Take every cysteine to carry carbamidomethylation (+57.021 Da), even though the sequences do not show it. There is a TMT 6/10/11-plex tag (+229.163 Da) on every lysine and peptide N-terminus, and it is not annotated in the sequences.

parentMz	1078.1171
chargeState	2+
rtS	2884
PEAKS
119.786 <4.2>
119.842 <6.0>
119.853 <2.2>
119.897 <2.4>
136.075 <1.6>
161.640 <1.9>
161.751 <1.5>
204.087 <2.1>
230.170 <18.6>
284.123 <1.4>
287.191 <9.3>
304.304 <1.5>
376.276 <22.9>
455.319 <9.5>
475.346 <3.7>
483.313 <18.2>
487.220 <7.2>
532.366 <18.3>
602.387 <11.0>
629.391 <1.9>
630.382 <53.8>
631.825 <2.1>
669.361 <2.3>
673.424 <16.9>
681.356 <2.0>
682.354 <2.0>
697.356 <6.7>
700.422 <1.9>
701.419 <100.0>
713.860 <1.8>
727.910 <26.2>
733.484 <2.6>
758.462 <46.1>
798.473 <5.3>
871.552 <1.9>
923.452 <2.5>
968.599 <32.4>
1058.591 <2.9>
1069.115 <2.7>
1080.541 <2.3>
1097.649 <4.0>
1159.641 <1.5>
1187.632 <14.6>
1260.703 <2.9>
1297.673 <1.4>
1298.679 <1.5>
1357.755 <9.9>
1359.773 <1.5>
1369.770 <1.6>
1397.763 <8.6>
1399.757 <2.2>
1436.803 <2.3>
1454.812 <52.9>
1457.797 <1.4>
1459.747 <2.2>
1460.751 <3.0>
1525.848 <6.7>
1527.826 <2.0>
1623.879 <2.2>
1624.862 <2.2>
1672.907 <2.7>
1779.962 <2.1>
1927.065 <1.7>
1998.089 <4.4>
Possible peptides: {"GPVFAPPYEPLPEGVK": "99%"}
Chemical formula: C98[13C]8H161N19[15N]2O26 | Precursor mass error: +3.0 ppm
Interpreted peaks:
* 376.276 = y(1)
* 475.346 = y(2)
* 532.366 = y(3)
* 758.462 = y(5)
* 871.552 = y(6)
* 968.599 = y(7)
* 1097.649 = y(8)
* 1260.703 = y(9)
* 1357.755 = y(10)
* 1454.812 = y(11)
* 727.910 = y(11)(2+)
* 1525.848 = y(12)
* 1672.907 = y(13)
* 287.191 = b(1)
* 483.313 = b(3)
* 630.382 = b(4)
* 701.419 = b(5)
* 798.473 = b(6)
* 1058.591 = b(8)
* 1187.632 = b(9)
* 1397.763 = b(11)
* 1623.879 = b(13)
* 1779.962 = b(15)
* 1436.803 = y(11)-H2O
* 455.319 = a(3)
* 602.387 = a(4)
* 673.424 = a(5)
* 1159.641 = a(9)
* 1369.770 = a(11)
* 1069.115 = prec-H2O(2+)
* 284.123 = PEG internal
* 487.220 = PPYE internal
* 697.356 = PPYEPL internal
* 136.075 = imm(Y)
* 230.170 = cleaved tag

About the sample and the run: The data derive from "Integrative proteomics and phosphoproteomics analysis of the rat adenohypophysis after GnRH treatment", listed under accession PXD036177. This sample is of Rattus norvegicus origin. Recorded for this sample: material: adenohypophysis; multiplexed conditions: negative control and GnRH (gonadorelin) treated. The protein sample was treated with trypsin for digestion. Instrument and fragmentation method: Q Exactive HF, HCD.